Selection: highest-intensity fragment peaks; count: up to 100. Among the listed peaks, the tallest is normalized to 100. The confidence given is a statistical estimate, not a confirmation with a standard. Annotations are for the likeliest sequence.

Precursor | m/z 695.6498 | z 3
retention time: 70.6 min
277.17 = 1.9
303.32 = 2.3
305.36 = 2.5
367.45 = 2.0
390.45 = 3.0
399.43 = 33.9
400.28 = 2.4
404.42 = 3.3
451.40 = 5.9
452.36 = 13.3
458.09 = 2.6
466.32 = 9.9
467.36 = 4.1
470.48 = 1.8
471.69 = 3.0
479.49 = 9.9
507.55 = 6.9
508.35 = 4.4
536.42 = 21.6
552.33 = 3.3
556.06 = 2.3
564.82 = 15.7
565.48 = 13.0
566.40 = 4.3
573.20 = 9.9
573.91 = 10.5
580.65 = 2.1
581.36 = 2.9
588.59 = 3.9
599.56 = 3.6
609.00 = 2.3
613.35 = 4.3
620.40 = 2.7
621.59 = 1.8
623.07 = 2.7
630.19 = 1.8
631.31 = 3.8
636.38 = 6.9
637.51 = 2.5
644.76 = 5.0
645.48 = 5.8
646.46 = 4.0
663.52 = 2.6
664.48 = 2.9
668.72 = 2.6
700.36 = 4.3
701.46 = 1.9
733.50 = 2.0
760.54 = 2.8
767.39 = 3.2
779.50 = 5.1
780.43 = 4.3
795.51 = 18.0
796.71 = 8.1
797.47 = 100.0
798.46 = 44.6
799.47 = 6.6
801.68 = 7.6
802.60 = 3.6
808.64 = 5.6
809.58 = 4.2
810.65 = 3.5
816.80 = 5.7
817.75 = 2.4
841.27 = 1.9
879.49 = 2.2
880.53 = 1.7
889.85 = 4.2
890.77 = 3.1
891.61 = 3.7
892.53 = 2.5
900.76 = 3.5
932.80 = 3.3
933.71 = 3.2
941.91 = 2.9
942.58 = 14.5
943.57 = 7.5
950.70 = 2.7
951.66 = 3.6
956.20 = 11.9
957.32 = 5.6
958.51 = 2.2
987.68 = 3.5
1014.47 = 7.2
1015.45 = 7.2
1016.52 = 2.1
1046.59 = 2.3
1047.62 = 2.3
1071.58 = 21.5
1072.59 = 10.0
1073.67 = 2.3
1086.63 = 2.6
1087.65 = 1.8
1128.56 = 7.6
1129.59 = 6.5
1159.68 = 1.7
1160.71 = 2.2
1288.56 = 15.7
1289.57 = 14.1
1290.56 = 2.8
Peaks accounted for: 303.32 is y2; 466.32 is y3; 613.35 is y4; 700.36 is y5; 797.47 is y6; 399.43 is y6++; 479.49 is y7++; 1014.47 is y8; 452.36 is b1; 565.48 is b2; 795.51 is b4; 942.58 is b5; 1071.58 is b6; 536.42 is b6++; 1128.56 is b7; 564.82 is b7++; 1288.56 is b8; 956.20 is b13++; 467.36 is y3 isotope; 566.40 is b2 isotope; 701.46 is y5 isotope; 796.71 is b4 isotope; 798.46 is y6 isotope; 943.57 is b5 isotope; 1072.59 is b6 isotope; 1129.59 is b7 isotope; 1289.57 is b8 isotope
Peptide: [+304.2054]-FLDDFEGC[+57.0215]PSM[+15.9949]YQR
Match probability: 0.99
Modifications: an iTRAQ 8-plex tag on the N-terminus, carbamidomethylation on C8 and oxidation on M11; Calculated monoisotopic mass: 2083.9286 Da; Precursor error: -0.5 ppm; Share of listed intensity explained: 62%; Bond coverage: 12 of 13; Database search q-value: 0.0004

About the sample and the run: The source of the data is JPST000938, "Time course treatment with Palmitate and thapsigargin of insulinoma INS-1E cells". Species: Rattus rattus. Experimental condition: material: INS-1E insulinoma cells; strain: INS-1E. Digestion enzyme: trypsin. Peptides were fragmented with CID and the spectra were recorded on LTQ Orbitrap Velos. Low-resolution MS/MS; allow 0.5 m/z on fragment masses.